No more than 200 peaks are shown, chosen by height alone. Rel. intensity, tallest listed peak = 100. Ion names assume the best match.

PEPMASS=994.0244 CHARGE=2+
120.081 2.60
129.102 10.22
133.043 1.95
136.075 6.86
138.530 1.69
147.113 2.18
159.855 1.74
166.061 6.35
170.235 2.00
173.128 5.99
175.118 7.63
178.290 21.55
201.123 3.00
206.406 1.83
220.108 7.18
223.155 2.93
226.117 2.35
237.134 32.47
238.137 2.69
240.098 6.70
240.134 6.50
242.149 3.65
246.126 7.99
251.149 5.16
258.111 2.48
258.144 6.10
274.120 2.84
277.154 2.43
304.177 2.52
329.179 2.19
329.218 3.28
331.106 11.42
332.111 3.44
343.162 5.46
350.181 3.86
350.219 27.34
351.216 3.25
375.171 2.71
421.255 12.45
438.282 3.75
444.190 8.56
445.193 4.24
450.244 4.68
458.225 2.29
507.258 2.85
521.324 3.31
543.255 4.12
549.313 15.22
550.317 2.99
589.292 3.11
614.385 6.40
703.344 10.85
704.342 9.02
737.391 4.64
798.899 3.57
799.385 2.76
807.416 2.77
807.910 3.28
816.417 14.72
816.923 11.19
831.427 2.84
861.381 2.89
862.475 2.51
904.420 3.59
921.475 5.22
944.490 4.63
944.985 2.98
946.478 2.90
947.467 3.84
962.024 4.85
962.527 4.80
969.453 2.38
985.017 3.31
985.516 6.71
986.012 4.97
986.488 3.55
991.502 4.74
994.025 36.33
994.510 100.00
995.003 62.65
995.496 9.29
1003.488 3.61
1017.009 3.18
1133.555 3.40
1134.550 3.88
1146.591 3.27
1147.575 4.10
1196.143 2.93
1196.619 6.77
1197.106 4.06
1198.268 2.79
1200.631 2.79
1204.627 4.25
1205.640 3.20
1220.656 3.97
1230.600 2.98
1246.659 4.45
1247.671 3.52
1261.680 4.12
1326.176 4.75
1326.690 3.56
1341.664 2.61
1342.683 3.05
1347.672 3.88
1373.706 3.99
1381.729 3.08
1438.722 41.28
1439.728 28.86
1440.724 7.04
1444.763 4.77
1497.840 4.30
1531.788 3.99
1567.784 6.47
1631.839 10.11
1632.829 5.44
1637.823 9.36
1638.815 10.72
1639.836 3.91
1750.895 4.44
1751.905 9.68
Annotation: 175.118: y1, 737.391: y6, 1341.664: y11, 1438.722: y12, 1637.823: y14, 1750.895: y15, 944.490: y16(2+), 237.134: b2, 350.219: b3, 421.255: b4, 549.313: b5, 589.292: y10-NH3(2+), 985.017: precursor-H2O(2+), 985.516: precursor-NH3(2+), 994.025: precursor(2+), 329.179: int SLQ, 450.244: int HLAQ, 458.225: int SLQE, 120.081: imm F, 136.075: imm Y, 238.137: b2 iso1, 550.317: b5 iso1, 944.985: y16(2+) iso1, 986.012: precursor-NH3(2+) iso1, 1439.728: y12 iso1, 1440.724: y12 iso2, 1638.815: y14 iso1
Match: VHLAQPFSLQEYTINAR, 0.99
Error: +1.0 ppm; Share of listed intensity explained: 33%; Bond coverage: 8 of 16; Species: Mus musculus; Residues whose order the peaks leave open: F7-E11, Y12-A16

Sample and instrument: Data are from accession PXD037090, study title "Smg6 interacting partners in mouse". The sample analysed here came from Mus musculus. Sample conditions: material: chromatoid body from testis; genotype: Smg6 germ-cell conditional knockout (Ngn3-Cre); extract: DDX4 immunoprecipitation (chromatoid body isolation). The peptides result from digestion with trypsin. Precursors were fragmented using HCD; instrument: LTQ Orbitrap Elite.